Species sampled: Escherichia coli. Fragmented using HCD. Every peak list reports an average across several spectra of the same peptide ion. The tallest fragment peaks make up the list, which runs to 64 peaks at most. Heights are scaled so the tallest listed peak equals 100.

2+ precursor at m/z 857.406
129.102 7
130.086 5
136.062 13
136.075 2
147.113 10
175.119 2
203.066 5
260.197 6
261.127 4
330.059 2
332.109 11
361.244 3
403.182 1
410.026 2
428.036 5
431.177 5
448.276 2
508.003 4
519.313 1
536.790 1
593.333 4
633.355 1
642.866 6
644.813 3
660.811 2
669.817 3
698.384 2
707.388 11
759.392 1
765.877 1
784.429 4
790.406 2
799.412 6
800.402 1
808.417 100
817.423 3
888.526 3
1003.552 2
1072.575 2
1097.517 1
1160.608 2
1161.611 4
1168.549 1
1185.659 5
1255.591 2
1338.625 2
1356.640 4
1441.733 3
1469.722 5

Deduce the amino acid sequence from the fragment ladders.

Precursor at m/z 857.406 and 2+, hence neutral mass 1712.797 Da.

The y ladder begins at 19.018 (water plus a proton) and is read from the C-terminus:
y1 147.113: +128.095 = K
y2 260.197: +113.084 = L/I
y3 361.244: +101.047 = T
y4 448.276: +87.032 = S
y5 519.313: +71.037 = A
y6 633.355: +114.042 = N
y8 888.526: +255.171 = a gap that may be R + V (this step gives no order)
y9 1003.552: +115.026 = D
Gap between the last y ion and the whole peptide (MH+): 710.25 = a stretch of undetermined residues

b ladder as read from the N-terminus, with a proton (1.007) as the base:
b2 203.066: +202.059 = a gap that may be A + M, or C + V, or D + S (this step gives no order)
b3 332.109: +129.043 = E
b4 431.177: +99.068 = V

Between the cleavages of b 431.177 and y 1003.552, by the precursor mass: 280.08 = a stretch of undetermined residues

What the steps support is (202.059 Da)EV(280.08 Da)D(255.171 Da)NASTLK; they leave the rest open. Read L as L or I.

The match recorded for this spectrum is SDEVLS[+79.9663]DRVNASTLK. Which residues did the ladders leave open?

SD accounts for the 202.059 gap (calc. 202.059).
LS[+79.9663] accounts for the 280.08 gap (calc. 280.082).
RV accounts for the 255.171 gap (calc. 255.170).
Peptide mass: 1712.798 Da (calculated).

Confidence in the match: 99%
Marked peaks:
mz,ion
147.113,y1
260.197,y2
361.244,y3
448.276,y4
519.313,y5
633.355,y6
888.526,y8
1003.552,y9
203.066,b2
332.109,b3
431.177,b4
129.102,y1-H2O
130.086,y1-NH3
1072.575,y10-H3PO4
536.790,y10-H3PO4++
1185.659,y11-H3PO4
593.333,y11-H3PO4++
642.866,y12-H3PO4++
707.388,y13-H3PO4++
1097.517,b10-H3PO4
1168.549,b11-H3PO4
1255.591,b12-H3PO4
1356.640,b13-H3PO4
1469.722,b14-H3PO4
403.182,a4
808.417,prec-H3PO4++